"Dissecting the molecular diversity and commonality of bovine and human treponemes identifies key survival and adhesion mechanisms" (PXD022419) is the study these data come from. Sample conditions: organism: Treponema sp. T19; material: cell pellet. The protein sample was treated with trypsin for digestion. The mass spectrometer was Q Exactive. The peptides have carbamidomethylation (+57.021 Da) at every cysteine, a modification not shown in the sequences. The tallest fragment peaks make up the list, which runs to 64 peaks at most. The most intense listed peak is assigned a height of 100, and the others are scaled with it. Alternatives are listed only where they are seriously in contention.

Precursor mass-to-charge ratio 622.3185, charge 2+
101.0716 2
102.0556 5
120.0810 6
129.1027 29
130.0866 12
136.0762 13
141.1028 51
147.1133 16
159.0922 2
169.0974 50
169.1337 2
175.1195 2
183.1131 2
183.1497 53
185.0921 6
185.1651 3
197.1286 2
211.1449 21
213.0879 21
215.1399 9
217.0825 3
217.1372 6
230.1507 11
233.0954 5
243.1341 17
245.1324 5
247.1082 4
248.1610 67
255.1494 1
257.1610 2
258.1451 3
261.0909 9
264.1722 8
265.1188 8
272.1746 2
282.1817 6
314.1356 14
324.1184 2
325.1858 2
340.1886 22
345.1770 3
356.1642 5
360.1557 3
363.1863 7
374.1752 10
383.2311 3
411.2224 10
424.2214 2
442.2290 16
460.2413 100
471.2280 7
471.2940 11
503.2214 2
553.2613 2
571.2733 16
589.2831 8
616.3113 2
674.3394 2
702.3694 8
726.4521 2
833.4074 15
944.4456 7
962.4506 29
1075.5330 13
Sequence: APIEMLEPDTK [firm]
Modifications: none | Monoisotopic mass: 1242.6166 Da | Precursor error: +4.7 ppm | Backbone bonds with an ion: 9 of 10 | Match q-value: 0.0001 | Protein: Cyclic nucleotide-binding domain-containing protein (HMPREF9195_01483, A0AA87TEU2) | Protein positions: 183-193
Fragment matches: 460.2413 [y4], 248.1610 [y2], 183.1497 [internal-PI-CO], 141.1028 [a2], 169.0974 [b2], 962.4506 [y8], 129.1027 [y1-H2O], 340.1886 [internal-PIE], 213.0879 [internal-PD], 211.1449 [internal-PI], 243.1341 [internal-IE], 442.2290 [y4-H2O], 147.1133 [y1], 571.2733 [y5-H2O], 833.4074 [y7], 314.1356 [internal-PDT], 1075.5330 [y9], 130.0866 [y1-NH3], 230.1507 [y2-H2O], 374.1752 [internal-IEM], 411.2224 [b4], 261.0909 [internal-EM], 215.1399 [internal-IE-CO], 702.3694 [y6], 589.2831 [y5], 264.1722 [b3-H2O], 944.4456 [y8-H2O], 471.2280 [internal-PIEM], 363.1863 [y3], 185.0921 [internal-PD-CO], 217.1372 [internal-ML-CO], 282.1817 [b3], 245.1324 [internal-ML], 102.0556 [imm E], 356.1642 [internal-IEM-H2O], 233.0954 [internal-EM-CO], 345.1770 [y3-H2O], 383.2311 [a4], 217.0825 [internal-DT], 503.2214 [internal-EMLE]